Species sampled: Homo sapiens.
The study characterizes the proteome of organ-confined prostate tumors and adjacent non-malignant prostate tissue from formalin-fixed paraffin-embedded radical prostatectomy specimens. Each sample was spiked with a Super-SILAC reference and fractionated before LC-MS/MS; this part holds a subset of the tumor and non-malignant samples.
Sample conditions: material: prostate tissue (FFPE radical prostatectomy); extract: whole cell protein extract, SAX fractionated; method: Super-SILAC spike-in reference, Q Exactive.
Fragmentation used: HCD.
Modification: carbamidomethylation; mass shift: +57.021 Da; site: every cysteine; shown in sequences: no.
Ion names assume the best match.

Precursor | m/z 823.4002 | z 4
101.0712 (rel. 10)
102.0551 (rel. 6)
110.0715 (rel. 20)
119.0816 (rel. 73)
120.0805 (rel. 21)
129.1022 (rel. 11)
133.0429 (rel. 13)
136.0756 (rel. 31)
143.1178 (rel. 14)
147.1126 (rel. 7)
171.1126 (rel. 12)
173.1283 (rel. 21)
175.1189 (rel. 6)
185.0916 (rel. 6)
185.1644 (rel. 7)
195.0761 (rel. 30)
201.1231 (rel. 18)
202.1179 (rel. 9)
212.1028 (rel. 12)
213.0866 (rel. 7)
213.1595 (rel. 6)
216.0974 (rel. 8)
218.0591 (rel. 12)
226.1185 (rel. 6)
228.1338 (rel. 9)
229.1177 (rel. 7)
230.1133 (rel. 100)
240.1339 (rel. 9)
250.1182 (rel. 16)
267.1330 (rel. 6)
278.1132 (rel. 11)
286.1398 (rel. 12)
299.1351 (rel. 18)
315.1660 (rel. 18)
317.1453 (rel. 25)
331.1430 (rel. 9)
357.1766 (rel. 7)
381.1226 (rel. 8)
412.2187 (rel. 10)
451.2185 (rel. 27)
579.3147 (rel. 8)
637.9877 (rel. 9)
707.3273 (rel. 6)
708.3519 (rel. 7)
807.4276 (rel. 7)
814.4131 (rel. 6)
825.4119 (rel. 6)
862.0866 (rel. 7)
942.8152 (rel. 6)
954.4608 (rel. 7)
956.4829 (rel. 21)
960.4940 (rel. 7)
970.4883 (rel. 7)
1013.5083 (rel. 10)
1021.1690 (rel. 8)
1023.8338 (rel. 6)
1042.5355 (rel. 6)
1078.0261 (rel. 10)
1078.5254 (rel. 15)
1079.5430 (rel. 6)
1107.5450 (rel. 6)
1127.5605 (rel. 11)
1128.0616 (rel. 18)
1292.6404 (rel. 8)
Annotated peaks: y2 at 267.1330; y4 at 451.2185; y5 at 579.3147; y6 at 708.3519; y7 at 807.4276; y8 at 970.4883; y9 at 1107.5450; y16++ at 956.4829; y16+++ at 637.9877; y17++ at 1013.5083; y18++ at 1078.0261; y19++ at 1127.5605; y22++ at 1292.6404; y22+++ at 862.0866; y24+++ at 954.4608; y26+++ at 1021.1690; b2 at 230.1133; b3 at 317.1453; b6 at 707.3273; b2-H2O at 212.1028; b2-NH3 at 213.0866; b3-H2O at 299.1351; b4-H2O at 412.2187; a2 at 202.1179; int(SL-CO) at 173.1283; int(PS) at 185.0916; int(IV-CO) at 185.1644; int(SL) at 201.1231; int(IV) at 213.1595; int(QS) at 216.0974; int(GC) at 218.0591; int(PQ) at 226.1185; int(LN) at 228.1338; int(VE) at 229.1177; int(NY-CO) at 250.1182; int(NY) at 278.1132; int(PST) at 286.1398; int(SLN) at 315.1660; int(GCI) at 331.1430; int(YGC) at 381.1226; imm(Q) at 101.0712; imm(E) at 102.0551; imm(H) at 110.0715; imm(F) at 120.0805; imm(C(cam)) at 133.0429; imm(Y) at 136.0756; y18++ M+1 at 1078.5254; y19++ M+1 at 1128.0616
Best candidate: TQSLNYGCIVENPQTHEVLHYVEKPSTF
Confidence: 99%
Molecular formula: C146H220N38O47S; Monoisotopic mass: 3289.5714 Da; Bonds covered: 15 of 27; Organism: Homo sapiens; Precursor neutral mass: 3289.572 Da